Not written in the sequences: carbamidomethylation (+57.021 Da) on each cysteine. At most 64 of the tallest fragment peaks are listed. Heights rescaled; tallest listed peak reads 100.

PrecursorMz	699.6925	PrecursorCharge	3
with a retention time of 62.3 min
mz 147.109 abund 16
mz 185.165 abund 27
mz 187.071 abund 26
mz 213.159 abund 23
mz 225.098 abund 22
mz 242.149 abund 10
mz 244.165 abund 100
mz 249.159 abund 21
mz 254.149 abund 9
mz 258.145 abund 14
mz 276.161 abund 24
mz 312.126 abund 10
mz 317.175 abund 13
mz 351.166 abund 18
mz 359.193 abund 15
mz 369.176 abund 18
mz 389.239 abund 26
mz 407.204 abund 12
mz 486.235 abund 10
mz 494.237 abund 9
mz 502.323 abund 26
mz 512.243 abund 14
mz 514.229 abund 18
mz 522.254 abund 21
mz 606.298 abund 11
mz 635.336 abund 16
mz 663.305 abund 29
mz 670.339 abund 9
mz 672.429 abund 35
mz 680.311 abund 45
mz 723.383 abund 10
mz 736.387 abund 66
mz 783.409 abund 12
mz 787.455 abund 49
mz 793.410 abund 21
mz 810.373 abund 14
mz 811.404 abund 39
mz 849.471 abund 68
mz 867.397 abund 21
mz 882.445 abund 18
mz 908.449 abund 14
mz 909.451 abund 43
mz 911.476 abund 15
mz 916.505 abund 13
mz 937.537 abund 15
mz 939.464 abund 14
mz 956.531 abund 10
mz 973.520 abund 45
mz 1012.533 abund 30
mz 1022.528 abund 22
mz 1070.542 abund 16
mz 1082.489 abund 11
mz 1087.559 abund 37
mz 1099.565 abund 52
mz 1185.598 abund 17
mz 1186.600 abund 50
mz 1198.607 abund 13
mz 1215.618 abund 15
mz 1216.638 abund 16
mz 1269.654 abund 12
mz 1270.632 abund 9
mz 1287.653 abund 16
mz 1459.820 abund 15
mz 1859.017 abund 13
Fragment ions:
389.239: y3
502.323: y4
672.429: y6
787.455: y7
916.505: y8
973.520: y9
1087.559: y10
1215.618: y12
793.410: y15++
225.098: b2
312.126: b3
512.243: b5
811.404: b7
882.445: b8
939.464: b9
258.145: y2-H2O
1070.542: y10-NH3
1198.607: y12-NH3
407.204: b4-H2O
494.237: b5-H2O
680.311: b6-H2O
783.409: a7
911.476: a9
242.149: int. IAG
Peptide candidates:
1. SHSISWIAGANGEDGLLLEK [almost certain, 99%]
Mods: none | Precursor mass error: +0.9 ppm | Matched intensity: 36% | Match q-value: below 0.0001 | Protein: Probable dipeptidyl-aminopeptidase B (SMACR_05958, A0A8S8ZUQ2) | Order not fixed by the main ion series: S1-H2, I4-S5, W6-I7, G15-L16, L18-K20
Looks chimeric with: EGLSYITIYDPK (2+), giving b2 187.071, y2 244.165, y3 359.193, y4 522.254, y5 635.336, y6 736.387, y7 849.471, y8 1012.533, y9 1099.565

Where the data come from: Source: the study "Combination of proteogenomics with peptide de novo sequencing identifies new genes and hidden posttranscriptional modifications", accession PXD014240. The sample analysed here came from Sordaria macrospora. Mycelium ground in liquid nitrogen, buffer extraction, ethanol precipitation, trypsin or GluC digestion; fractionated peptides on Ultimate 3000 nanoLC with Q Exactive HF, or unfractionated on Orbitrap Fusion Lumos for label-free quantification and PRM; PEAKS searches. Conditions of this sample: strain: R19027 (wild type); genotype: wild type; genome: PRJNA391581; material: mycelium; time: 7 days; medium: BMM liquid medium; method: trypsin digestion, pH 8. Proteins were subjected to digestion with trypsin.